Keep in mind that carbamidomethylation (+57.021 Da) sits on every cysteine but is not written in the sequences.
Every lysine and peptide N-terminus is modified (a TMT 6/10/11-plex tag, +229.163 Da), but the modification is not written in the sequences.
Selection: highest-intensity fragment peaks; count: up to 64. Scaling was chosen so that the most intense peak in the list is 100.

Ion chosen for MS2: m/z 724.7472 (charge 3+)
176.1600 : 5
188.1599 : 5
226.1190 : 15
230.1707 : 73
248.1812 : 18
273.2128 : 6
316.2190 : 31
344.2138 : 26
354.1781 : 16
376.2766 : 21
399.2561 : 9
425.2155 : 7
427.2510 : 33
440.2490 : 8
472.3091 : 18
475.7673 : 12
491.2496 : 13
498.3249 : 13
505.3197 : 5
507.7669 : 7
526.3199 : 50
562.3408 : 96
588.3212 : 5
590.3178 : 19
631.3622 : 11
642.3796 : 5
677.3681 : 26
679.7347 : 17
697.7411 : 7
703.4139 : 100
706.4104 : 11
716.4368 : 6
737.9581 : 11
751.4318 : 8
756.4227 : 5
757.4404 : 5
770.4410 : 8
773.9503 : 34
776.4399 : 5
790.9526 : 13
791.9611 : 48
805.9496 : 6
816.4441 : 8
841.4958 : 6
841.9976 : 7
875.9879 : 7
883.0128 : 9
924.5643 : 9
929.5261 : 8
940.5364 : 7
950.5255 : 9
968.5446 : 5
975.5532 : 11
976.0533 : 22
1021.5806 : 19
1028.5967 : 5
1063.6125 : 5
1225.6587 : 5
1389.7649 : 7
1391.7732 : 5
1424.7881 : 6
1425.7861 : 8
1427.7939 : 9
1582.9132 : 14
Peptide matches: {"NM[Oxidation]VPQQALVIRDGEK": "confident, 99%"}
Mods: oxidation on M2; Chemical formula: C88[13C]8H164N24[15N]2O28S; Mass error: +2.7 ppm; Intensity explained: 62%; Bonds covered: 7 of 14; From protein: Sodium/potassium-transporting ATPase subunit alpha-4 (Atp1a4, Q9WV27); Residues: 173-187; Species: Mus musculus; Order not fixed by the main ion series: P4-R11
Assignments:
cleaved tag: 230.1707
a1: 316.2190
b1: 344.2138
internal PQQ: 354.1781
y1: 376.2766
internal PQQA: 425.2155
b2-CH4SO: 427.2510
b2: 491.2496
y2: 505.3197
b3-CH4SO: 526.3199
y3: 562.3408
b3: 590.3178
y4: 677.3681
precursor-CH4SO+++: 703.4139
b5-CH4SO: 751.4318
y12++: 791.9611
b12++: 805.9496
y5-NH3: 816.4441
y13++: 841.4958
y13++ iso1: 841.9976
y6-NH3: 929.5261
b7-CH4SO: 950.5255
y7-NH3: 1028.5967
b8-CH4SO: 1063.6125
y12: 1582.9132

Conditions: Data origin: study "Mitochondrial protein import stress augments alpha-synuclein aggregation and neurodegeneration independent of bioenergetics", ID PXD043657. Organism: Mus musculus. Peptides were produced with trypsin as the protease. Which instrument? Orbitrap Fusion Lumos.